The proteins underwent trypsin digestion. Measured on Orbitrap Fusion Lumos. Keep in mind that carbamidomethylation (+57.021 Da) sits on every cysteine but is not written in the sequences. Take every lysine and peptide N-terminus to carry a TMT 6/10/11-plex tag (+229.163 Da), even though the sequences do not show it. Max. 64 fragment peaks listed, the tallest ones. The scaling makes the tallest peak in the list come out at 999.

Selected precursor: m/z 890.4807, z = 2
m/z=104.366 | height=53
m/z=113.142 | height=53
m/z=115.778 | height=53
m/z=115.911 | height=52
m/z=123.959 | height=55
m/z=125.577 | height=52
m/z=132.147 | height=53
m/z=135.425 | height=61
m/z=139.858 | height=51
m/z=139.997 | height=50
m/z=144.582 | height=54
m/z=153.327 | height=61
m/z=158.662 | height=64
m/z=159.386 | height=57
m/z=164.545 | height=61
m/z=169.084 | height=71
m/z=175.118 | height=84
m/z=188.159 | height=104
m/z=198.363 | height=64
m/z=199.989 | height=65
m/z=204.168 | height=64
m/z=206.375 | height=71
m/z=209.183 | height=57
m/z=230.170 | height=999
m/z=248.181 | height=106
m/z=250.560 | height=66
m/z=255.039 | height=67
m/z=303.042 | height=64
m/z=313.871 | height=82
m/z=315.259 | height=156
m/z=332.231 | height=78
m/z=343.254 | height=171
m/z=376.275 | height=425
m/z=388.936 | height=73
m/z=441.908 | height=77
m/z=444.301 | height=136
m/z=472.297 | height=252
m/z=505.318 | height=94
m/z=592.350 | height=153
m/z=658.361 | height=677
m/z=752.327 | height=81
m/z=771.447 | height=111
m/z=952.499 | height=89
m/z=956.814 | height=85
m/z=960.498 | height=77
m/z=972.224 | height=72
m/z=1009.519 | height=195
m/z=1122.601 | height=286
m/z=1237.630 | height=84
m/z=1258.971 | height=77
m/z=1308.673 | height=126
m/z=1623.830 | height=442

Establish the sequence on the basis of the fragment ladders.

The precursor at m/z 890.4807 with charge 2+ has a neutral mass of 1778.947 Da.

Reading from the C-terminal end, the y series starts at water plus a proton (19.018):
y1 376.275: +357.257 = K(+229.16)
y2 505.318: +129.043 = E
y3 592.350: +87.032 = S
y? 952.499: +360.149 = a gap, left open
y? 1009.519: +57.020 = G
y? 1122.601: +113.082 = L/I
y? 1237.630: +115.029 = D
y? 1308.673: +71.043 = A
Delta (MH+ - last y): 471.28 = a gap, perhaps E + L/I, or N + Q, after taking off the terminal +229.16

The b ions, taken from the N-terminus, build up from a proton (1.007):
b1 343.254: +342.247 = L/I with the terminal +229.16
b2 472.297: +129.043 = E
b? 658.361: +186.064 = a gap, perhaps W, or A + D, or E + G
b? 771.447: +113.086 = L/I

That gives LEADLG[gap 360.149]SEK; these steps do not settle the rest. L is written for L/I.

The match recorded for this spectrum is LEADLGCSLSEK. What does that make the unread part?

360.149 = C[+57.0215]SL (calculated 360.147)
Calculated mass 1778.949 Da; observed 1778.947 Da.

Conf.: 99%
Matched peaks:
230.17 → intact tag
315.26 → a1
343.25 → b1
376.28 → y1
444.30 → a2
472.30 → b2
505.32 → y2
592.35 → y3
658.36 → b4
771.45 → b5
952.50 → y6
1009.52 → y7
1122.60 → y8
1237.63 → y9
1308.67 → y10